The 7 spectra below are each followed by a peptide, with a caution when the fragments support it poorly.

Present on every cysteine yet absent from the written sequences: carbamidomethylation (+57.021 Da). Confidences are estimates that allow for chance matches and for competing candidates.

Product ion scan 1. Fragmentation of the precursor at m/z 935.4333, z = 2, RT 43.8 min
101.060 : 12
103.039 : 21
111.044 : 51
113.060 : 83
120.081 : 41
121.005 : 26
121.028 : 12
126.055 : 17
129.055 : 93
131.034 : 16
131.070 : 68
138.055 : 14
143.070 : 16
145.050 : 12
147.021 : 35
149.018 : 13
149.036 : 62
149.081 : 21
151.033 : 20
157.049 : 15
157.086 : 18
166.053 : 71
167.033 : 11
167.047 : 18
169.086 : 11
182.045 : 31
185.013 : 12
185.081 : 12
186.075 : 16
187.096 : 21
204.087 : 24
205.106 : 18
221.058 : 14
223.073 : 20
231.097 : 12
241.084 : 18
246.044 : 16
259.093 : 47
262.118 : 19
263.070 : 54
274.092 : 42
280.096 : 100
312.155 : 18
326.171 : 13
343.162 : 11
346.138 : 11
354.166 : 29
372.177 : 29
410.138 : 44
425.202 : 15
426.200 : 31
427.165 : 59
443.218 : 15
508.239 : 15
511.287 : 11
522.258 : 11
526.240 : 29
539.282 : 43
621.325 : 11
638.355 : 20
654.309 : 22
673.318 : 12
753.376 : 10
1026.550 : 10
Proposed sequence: EELATFDPVDNIVFNM(ox) - probable
Elemental formula: C83H124N18O29S; Matched intensity: 40%; Organism: Homo sapiens
Peak annotations: {"y2": 280.096, "y1": 166.053, "y3": 427.165, "y2-NH3": 263.070, "b2": 259.093, "y3-NH3": 410.138, "int(PVDNI)": 539.282, "imm F": 120.081, "int(PVDN)": 426.200, "b3-H2O": 354.166, "b3": 372.177, "y4": 526.240, "int(PVDNIV)": 638.355, "b2-H2O": 241.084, "int(DPV)": 312.155, "b4": 443.218, "b4-H2O": 425.202, "b6-H2O": 673.318, "a2": 231.097, "int(DNI)": 343.162}

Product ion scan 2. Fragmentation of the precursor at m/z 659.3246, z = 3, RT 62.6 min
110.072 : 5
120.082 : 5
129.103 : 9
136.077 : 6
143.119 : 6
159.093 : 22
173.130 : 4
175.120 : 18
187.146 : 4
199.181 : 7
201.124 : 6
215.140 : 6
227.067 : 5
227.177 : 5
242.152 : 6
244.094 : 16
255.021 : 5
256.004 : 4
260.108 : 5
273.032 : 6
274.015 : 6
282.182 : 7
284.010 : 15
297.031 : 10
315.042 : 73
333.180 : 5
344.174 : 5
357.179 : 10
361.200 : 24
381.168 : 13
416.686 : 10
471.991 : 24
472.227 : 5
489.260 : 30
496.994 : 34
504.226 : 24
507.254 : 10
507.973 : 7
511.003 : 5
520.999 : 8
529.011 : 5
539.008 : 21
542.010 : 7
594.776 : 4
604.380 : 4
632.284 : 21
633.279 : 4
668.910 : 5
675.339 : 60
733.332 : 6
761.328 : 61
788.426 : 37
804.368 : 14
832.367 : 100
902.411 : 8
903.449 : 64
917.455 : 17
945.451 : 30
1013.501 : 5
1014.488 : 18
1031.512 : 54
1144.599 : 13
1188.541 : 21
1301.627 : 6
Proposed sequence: RMTDQEAIQDLWQWR - secure
Elemental formula: C86H130N26O26S; Matched intensity: 68%; Organism: Homo sapiens
Peak annotations: {"b7": 832.367, "y6": 903.449, "b6": 761.328, "y4": 675.339, "y7": 1031.512, "y5": 788.426, "y3": 489.260, "b8": 945.451, "b4": 504.226, "y2": 361.200, "imm W": 159.093, "b5": 632.284, "b10": 1188.541, "y1": 175.120, "y7-NH3": 1014.488, "a8": 917.455, "int(DQ)": 244.094, "a7": 804.368, "b6++": 381.168, "y8": 1144.599, "int(IQD)": 357.179, "y7-H2O++": 507.254, "b7++": 416.686, "b11": 1301.627, "a6": 733.332, "int(IQ)": 242.152, "y2-NH3": 344.174, "y7-H2O": 1013.501, "b10++": 594.776}

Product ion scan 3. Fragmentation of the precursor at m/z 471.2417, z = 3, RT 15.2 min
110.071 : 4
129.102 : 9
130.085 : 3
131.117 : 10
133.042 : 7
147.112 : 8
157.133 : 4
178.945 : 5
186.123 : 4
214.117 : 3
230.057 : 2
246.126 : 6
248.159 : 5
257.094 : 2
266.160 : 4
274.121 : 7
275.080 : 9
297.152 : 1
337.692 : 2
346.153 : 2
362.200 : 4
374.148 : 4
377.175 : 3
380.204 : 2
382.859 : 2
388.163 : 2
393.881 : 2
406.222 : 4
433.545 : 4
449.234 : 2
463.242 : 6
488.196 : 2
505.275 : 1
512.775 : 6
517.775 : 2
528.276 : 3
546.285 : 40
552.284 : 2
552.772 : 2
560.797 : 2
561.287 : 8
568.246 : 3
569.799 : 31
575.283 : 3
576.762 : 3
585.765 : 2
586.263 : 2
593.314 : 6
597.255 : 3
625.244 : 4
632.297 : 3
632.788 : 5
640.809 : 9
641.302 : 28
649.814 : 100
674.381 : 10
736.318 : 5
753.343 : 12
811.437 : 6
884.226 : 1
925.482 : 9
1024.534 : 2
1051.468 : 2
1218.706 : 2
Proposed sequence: ICNVNHKPSNTK - secure
Elemental formula: C58H98N20O19S; Matched intensity: 78%
Peak annotations: {"y11++": 649.814, "y5": 546.285, "y10++": 569.799, "y11-NH3++": 641.302, "y6": 674.381, "int(CN)": 275.080, "y1-H2O": 129.102, "y11-H2O++": 640.809, "y8": 925.482, "y1": 147.112, "y10-NH3++": 561.287, "b2": 274.121, "imm C(cam)": 133.042, "y7": 811.437, "y9++": 512.775, "y8++": 463.242, "a2": 246.126, "y2": 248.159, "int(CNV)": 374.148, "int(NV-CO)": 186.123, "imm H": 110.071, "y3": 362.200, "y7++": 406.222, "y11+++": 433.545, "int(HK)": 266.160, "y5-H2O": 528.276, "int(NV)": 214.117, "y1-NH3": 130.085, "y10-H2O++": 560.797, "y4": 449.234, "y10+++": 380.204, "y6++": 337.692, "b3": 388.163}

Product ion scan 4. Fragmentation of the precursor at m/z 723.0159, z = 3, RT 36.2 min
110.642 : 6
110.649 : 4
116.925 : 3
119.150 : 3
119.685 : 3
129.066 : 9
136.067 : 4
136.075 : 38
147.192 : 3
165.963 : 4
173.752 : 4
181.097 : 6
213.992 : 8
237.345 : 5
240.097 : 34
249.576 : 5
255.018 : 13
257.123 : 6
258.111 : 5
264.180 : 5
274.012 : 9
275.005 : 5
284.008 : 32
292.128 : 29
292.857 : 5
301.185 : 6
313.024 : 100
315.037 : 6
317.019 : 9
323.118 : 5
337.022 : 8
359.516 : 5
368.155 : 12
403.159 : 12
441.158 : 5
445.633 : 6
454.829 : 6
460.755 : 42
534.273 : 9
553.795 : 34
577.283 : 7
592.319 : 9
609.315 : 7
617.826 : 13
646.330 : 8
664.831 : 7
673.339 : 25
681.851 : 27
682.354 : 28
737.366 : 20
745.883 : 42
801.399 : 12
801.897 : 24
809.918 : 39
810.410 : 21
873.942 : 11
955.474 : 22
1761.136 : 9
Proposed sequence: QEYQQKMSRFHQDWQK - uncertain
Peak annotations: {"y11++": 745.883, "imm Y": 136.075, "b2-H2O": 240.097, "y12-NH3++ 13C": 801.897, "y14++": 955.474, "y11-NH3++": 737.366, "b3-H2O": 403.159, "y12-NH3++": 801.399, "y13++": 873.942, "b2": 258.111}

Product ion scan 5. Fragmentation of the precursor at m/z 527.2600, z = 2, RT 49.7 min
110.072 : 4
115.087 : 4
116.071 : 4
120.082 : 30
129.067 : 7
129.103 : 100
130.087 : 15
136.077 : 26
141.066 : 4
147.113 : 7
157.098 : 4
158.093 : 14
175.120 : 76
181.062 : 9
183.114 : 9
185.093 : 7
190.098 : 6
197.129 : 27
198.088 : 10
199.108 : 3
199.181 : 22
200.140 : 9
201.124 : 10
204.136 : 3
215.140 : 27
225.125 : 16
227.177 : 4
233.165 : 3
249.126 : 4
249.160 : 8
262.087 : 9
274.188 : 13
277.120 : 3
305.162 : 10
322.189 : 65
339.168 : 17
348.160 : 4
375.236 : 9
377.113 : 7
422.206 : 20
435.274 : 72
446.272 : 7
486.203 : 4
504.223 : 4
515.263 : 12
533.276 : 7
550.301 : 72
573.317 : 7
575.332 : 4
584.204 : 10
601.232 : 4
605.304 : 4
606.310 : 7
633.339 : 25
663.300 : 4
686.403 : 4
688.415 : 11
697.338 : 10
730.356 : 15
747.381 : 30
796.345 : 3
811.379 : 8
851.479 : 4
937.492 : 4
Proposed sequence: ELNM(ox)DLFR - secure
Elemental formula: C45H72N12O15S; Matched intensity: 52%; Organism: Homo sapiens
Peak annotations: {"y1": 175.120, "y4": 550.301, "y3": 435.274, "y2": 322.189, "y6-CH4SO": 747.381, "imm F": 120.082, "a2": 215.140, "y5-CH4SO": 633.339, "b3-H2O": 339.168, "b2-H2O": 225.125, "y1-NH3": 158.093, "y2-NH3": 305.162, "y5": 697.338, "int(NM(ox))": 262.087, "y6": 811.379, "int(NM(ox)D)": 377.113, "y4-NH3": 533.276, "b4-H2O": 486.203, "b5-H2O": 601.232}

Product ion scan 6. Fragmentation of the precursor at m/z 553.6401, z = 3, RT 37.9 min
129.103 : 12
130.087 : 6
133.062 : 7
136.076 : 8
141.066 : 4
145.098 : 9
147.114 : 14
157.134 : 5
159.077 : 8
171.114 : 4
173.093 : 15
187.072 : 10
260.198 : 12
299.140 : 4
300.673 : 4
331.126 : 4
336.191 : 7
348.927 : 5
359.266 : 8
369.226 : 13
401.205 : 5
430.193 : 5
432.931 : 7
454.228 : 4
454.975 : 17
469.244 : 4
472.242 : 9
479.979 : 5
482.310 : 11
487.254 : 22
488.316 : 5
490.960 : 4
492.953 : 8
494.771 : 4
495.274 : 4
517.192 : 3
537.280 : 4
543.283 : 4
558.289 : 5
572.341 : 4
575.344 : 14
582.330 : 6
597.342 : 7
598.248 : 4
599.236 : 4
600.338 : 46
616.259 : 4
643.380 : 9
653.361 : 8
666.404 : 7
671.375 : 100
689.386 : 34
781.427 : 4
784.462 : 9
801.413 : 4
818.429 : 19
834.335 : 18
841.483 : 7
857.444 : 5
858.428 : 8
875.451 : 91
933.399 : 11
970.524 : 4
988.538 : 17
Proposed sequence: KASAELALGENSEVLK - secure
Elemental formula: C71H123N19O26; Matched intensity: 71%; Organism: Homo sapiens
Peak annotations: {"b7": 671.375, "y8": 875.451, "b6": 600.338, "y6": 689.386, "b5": 487.254, "y7": 818.429, "y9": 988.538, "y1": 147.114, "y5": 575.344, "y1-H2O": 129.103, "y2": 260.198, "int(GE)": 187.072, "a7": 643.380, "b8": 784.462, "y3": 359.266, "int(AS)": 159.077, "y8-NH3": 858.428, "b7-H2O": 653.361, "b9": 841.483, "b7++": 336.191, "y1-NH3": 130.087, "b6-H2O": 582.330, "y8-H2O": 857.444, "int(NSEV)": 430.193, "y7-NH3++": 401.205, "int(ENS)": 331.126, "int(LG)": 171.114, "b6++": 300.673, "y9++ 13C": 495.274, "y9++": 494.771, "b10": 970.524, "b5-H2O": 469.244, "int(AS-H2O)": 141.066, "a6": 572.341}

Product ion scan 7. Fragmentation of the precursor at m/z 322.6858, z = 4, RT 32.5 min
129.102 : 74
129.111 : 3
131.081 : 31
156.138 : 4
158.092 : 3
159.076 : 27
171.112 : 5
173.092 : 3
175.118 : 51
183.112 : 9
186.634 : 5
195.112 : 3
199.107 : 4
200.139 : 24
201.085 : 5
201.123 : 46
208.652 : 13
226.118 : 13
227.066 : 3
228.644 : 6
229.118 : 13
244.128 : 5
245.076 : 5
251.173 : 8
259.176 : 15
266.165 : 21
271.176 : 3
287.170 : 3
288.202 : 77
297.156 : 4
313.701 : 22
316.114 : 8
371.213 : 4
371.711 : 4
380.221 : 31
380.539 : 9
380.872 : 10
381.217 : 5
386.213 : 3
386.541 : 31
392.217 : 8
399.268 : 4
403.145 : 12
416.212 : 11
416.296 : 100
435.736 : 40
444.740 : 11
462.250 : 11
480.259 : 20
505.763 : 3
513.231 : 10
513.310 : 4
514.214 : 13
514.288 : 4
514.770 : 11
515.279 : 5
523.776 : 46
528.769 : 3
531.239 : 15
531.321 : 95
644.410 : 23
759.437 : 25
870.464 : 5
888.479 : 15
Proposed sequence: IKSAEDLDKLR - secure
Elemental formula: C55H98N16O19; Matched intensity: 75%
Peak annotations: {"y3": 416.296, "y4": 531.321, "y2": 288.202, "y1": 175.118, "int(DL-CO)": 201.123, "y9++": 523.776, "y7-H2O++": 435.736, "int(SA-CO)": 131.081, "y6++": 380.221, "int(SA)": 159.076, "y6": 759.437, "y3-NH3++": 200.139, "y5": 644.410, "y5-H2O++": 313.701, "y4++": 266.165, "y8++": 480.259, "y7": 888.479, "y3++": 208.652, "int(DL)": 229.118, "int(SAED)": 403.145, "y9-H2O++": 514.770, "y7++": 444.740, "int(KSAE)": 416.212, "y10+++": 392.217, "int(AED)": 316.114, "int(ED)": 245.076, "int(DK)": 244.128, "int(AE)": 201.085, "y7-H2O": 870.464, "y6-NH3++": 371.711, "y3-NH3": 399.268, "y4-H2O": 513.310, "y6-H2O++": 371.213, "int(AE-CO)": 173.092, "imm R": 129.111, "int(ED-H2O)": 227.066, "y1-NH3": 158.092, "y2-NH3": 271.176, "int(KSA)": 287.170}

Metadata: The origin of the sample is Homo sapiens. Fragmentation type: HCD.